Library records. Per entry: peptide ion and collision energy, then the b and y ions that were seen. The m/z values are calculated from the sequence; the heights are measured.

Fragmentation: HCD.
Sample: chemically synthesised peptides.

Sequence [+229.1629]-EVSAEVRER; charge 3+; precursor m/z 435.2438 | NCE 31
175.119|26 [y1],230.635|1 [y3^2],280.169|100 [y4^2],304.162|6 [y2],359.213|14 [b1]
380.209|2 [y6^2],423.725|4 [y7^2],458.281|18 [b2],460.263|2 [y3],473.259|15 [y8^2]
500.785|8 [b7^2],545.313|26 [b3],559.331|3 [y4],565.306|17 [b8^2],616.350|28 [b4]
688.374|2 [y5],745.393|49 [b5],759.411|1 [y6],844.461|2 [b6],846.443|4 [y7]
945.511|3 [y8]

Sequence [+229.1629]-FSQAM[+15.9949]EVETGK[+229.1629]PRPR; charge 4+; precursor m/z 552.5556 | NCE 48
175.119|49 [y1],263.166|3 [y4^2],272.172|22 [y2],313.873|4 [y6^3],347.556|11 [y7^3]
377.239|52 [b1],423.593|4 [y9^3],464.271|74 [b2],466.607|2 [y10^3],470.306|3 [y6^2]
520.830|12 [y7^2],525.326|10 [y4],585.351|13 [y8^2],592.329|100 [b3],634.885|12 [y9^2]
663.366|61 [b4],699.407|6 [y10^2],810.402|4 [b5]

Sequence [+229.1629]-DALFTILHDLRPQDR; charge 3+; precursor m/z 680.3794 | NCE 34
175.119|49 [y1],345.197|6 [b1],392.725|100 [y6^2],416.234|4 [b2],450.238|5 [y7^2]
515.257|16 [y4],518.768|3 [y8^2],529.318|10 [b3],570.834|3 [b8^2],575.310|4 [y9^2]
628.348|12 [b9^2],676.387|8 [b4],682.376|3 [y11^2],684.890|3 [b10^2],755.910|6 [y12^2]
762.940|11 [b11^2],777.434|13 [b5],784.442|6 [y6],812.452|4 [y13^2],847.970|11 [y14^2]
890.518|10 [b6],933.010|47 [b14^2],1003.603|12 [b7],1255.688|18 [b9]

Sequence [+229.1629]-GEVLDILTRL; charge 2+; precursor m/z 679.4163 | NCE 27
287.192|3 [b1],288.203|2 [y2],389.251|2 [y3],416.234|10 [b2],502.335|4 [y4]
515.303|7 [b3],613.869|36 [b9^2],615.419|97 [y5],628.387|6 [b4],730.446|4 [y6]
743.414|100 [b5],843.530|3 [y7],856.498|9 [b6],942.598|4 [y8],969.582|7 [b7]
1070.630|2 [b8]

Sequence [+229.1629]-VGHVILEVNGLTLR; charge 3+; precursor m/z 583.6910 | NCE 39
175.119|15 [y1],262.163|68 [b3^2],288.203|1 [y2],311.697|57 [b4^2],329.239|5 [b1]
368.239|27 [b5^2],386.260|15 [b2],389.251|4 [y3],424.781|8 [b6^2],489.303|6 [b7^2]
502.335|3 [y4],523.319|100 [b3],559.356|12 [y5],622.387|34 [b4],673.399|25 [y6]
735.471|7 [b5],772.468|27 [y7],848.556|2 [b6],901.510|29 [y8],1014.594|33 [y9]
1127.678|13 [y10]

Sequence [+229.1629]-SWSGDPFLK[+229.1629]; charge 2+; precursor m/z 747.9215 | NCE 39
317.202|54 [b1],367.244|1 [y4^2],376.276|62 [y1],489.360|24 [y2],503.282|16 [b2]
590.314|11 [b3],636.428|6 [y3],647.335|7 [b4],733.481|100 [y4],762.362|93 [b5]
848.508|2 [y5],859.415|2 [b6],905.529|3 [y6],992.561|4 [y7],1006.483|6 [b7]
1119.567|3 [b8],1178.641|3 [y8]

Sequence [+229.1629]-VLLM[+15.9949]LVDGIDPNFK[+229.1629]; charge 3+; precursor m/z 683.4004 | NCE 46
329.239|34 [b1],367.724|2 [y4^2],376.276|38 [y1],442.323|56 [b2],523.344|29 [y2]
555.407|100 [b3],637.387|23 [y3],702.442|51 [b4],734.440|41 [y4],815.526|12 [b5]
849.467|4 [y5],914.595|2 [b6],1029.622|2 [b7],1086.643|2 [b8]

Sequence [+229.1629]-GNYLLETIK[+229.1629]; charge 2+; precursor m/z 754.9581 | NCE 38
287.192|22 [b1],376.276|100 [y1],401.235|48 [b2],489.360|32 [y2],564.298|75 [b3]
590.407|57 [y3],677.382|83 [b4],719.450|44 [y4],790.466|47 [b5],832.534|45 [y5]
919.509|52 [b6],945.618|18 [y6],1020.556|28 [b7],1108.682|7 [y7],1133.640|11 [b8]
1222.724|4 [y8]

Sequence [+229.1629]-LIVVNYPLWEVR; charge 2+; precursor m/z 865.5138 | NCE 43
175.119|43 [y1],274.187|46 [y2],343.254|100 [b1],403.230|5 [y3],456.338|69 [b2]
555.407|48 [b3],589.309|8 [y4],654.475|23 [b4],702.393|2 [y5],768.518|38 [b5]
799.446|17 [y6],931.581|16 [b6],962.509|7 [y7],1076.552|8 [y8],1141.718|2 [b8]
1175.621|11 [y9],1274.689|11 [y10],1387.773|10 [y11]

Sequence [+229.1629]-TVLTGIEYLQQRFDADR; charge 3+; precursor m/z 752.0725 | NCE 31
175.119|100 [y1],290.146|3 [y2],331.218|16 [b1],361.183|81 [y3],390.193|2 [y6^2]
430.286|14 [b2],454.223|3 [y7^2],476.210|4 [y4],518.252|2 [y8^2],543.370|13 [b3]
574.794|2 [y9^2],623.278|8 [y5],644.418|8 [b4],656.326|33 [y10^2],701.440|19 [b5]
720.847|2 [y11^2],777.389|1 [y12^2],805.900|7 [y13^2],814.524|13 [b6],816.470|7 [b12^2]
856.424|9 [y14^2],890.004|2 [b13^2],912.966|12 [y15^2],943.566|31 [b7],947.517|79 [b14^2]
962.500|14 [y16^2],983.036|4 [b15^2],1040.549|81 [b16^2],1106.630|9 [b8],1219.714|4 [b9]
1347.772|2 [b10],1923.992|1 [y16]

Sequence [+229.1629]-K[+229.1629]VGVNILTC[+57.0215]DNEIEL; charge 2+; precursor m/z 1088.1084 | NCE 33
132.102|1 [y1],261.145|3 [y2],374.229|2 [y3],587.428|25 [b1],591.902|44 [b7^2]
617.314|5 [y5],642.426|29 [b8^2],686.497|12 [b2],722.442|8 [b9^2],743.518|7 [b3]
779.955|53 [b10^2],836.976|40 [b11^2],842.586|14 [b4],901.498|100 [b12^2],956.629|22 [b5]
958.040|18 [b13^2],1022.561|12 [b14^2],1069.713|25 [b6],1182.797|28 [b7],1283.845|12 [b8]
1558.903|3 [b10]

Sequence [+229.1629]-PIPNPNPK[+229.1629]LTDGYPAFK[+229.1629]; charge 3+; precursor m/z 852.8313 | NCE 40
327.223|6 [b1],376.276|100 [y1],440.307|93 [b2],523.344|28 [y2],594.381|5 [y3]
651.403|35 [b4],658.908|14 [b8^2],691.434|77 [y4],715.450|4 [b9^2],765.974|5 [b10^2]
799.471|4 [y10^2],823.488|25 [b11^2],847.998|29 [y11^2],851.998|6 [b12^2],854.497|10 [y5]
862.498|20 [b6],911.519|75 [y6],953.546|14 [y13^2],1026.546|20 [y7],1059.093|8 [y15^2]
1127.593|17 [y8],1240.677|11 [y9]